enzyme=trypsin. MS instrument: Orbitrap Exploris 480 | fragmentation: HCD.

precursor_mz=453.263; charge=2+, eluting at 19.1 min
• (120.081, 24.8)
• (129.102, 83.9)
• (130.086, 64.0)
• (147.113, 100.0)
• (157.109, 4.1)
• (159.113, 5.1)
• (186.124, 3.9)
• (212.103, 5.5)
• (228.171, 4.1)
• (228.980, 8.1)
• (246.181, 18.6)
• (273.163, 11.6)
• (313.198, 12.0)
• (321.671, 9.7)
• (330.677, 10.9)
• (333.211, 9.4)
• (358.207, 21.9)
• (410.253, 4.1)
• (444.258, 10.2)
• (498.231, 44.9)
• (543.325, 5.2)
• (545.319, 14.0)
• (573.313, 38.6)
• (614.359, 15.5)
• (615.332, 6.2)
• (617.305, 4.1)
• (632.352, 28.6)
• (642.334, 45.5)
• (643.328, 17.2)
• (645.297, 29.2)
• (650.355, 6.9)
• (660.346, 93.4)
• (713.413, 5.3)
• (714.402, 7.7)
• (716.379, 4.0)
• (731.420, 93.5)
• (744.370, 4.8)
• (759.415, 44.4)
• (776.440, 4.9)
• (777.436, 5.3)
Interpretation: RVGPYSVK, probability 99%
Elemental formula: C41H68N12O11
Intensity explained: 74%
Bonds covered: 6 of 7
Measured neutral mass: 904.511 Da
Stretches of unproven order: R1-V2
Fragment ions: y1-H2O = 129.102, y1-NH3 = 130.086, y1 = 147.113, y2-H2O = 228.171, y2 = 246.181, b3 = 313.198, b6-H2O++ = 321.671, b6++ = 330.677, y3 = 333.211, b4 = 410.253, p-H2O++ = 444.258, a5 = 545.319, b5 = 573.313, a6 = 632.352, b6-H2O = 642.334, y6 = 650.355, b6 = 660.346, a7 = 731.420, b7 = 759.415